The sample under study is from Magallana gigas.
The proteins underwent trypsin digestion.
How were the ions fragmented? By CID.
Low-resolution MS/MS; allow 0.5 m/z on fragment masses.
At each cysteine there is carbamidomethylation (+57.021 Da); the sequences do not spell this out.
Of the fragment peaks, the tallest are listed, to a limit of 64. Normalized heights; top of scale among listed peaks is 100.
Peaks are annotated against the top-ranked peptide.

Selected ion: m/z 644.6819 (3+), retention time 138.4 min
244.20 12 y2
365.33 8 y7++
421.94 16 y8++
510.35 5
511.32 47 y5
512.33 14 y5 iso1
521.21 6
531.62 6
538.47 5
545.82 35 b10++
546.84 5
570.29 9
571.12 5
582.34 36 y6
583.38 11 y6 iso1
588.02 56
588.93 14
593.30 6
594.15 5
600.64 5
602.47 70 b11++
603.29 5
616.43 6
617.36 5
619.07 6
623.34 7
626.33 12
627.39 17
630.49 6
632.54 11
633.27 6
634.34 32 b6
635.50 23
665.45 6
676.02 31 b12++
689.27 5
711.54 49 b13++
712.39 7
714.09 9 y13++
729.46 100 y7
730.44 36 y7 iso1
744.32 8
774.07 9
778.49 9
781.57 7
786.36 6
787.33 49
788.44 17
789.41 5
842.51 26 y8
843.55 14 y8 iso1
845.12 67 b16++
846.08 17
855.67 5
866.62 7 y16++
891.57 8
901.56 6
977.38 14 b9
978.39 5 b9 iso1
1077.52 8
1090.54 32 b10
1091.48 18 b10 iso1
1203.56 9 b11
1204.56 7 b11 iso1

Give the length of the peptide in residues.
Residue count: 18.

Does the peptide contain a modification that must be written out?
No, none to report.

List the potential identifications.
ISSFAQPDMILFAPGLPK
Est. probability: 0.99

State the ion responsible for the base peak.
The peak at m/z 729.46 is the ion y7, which here means the last 7 residues (FAPGLPK), charge 1+.

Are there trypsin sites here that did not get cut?
No site was missed.

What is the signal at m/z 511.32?
The peak at m/z 511.32 is the ion y5, which here means the last 5 residues (PGLPK), charge 1+.

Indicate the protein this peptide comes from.
Acetyl-coenzyme A synthetase (A0A8W8HUC6), residues 616 to 633 (shared; other genes: 1).